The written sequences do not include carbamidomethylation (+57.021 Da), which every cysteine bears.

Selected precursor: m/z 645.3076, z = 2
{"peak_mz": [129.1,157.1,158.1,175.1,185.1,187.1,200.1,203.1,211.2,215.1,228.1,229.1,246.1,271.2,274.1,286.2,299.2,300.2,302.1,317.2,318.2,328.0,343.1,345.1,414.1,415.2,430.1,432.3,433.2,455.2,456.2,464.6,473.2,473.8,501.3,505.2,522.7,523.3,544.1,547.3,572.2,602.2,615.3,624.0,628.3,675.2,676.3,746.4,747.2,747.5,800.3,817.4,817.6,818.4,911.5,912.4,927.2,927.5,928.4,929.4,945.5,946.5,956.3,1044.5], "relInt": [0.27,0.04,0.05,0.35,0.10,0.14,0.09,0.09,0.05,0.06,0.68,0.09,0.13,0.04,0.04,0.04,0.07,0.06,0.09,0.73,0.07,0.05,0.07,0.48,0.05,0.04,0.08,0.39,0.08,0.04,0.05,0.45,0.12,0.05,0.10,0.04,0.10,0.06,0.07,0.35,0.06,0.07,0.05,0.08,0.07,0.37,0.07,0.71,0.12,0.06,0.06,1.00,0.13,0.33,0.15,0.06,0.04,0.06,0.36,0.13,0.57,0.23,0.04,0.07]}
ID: none found
Observed mass: 1288.601 Da

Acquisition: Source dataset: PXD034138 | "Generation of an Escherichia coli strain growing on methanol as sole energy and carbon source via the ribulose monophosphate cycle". The material is from Escherichia coli. Conditions of this sample: material: cells. Cleaved with trypsin. The experiment used Orbitrap Fusion Lumos as its mass spectrometer. MS2 resolution: low (0.5 m/z tolerance).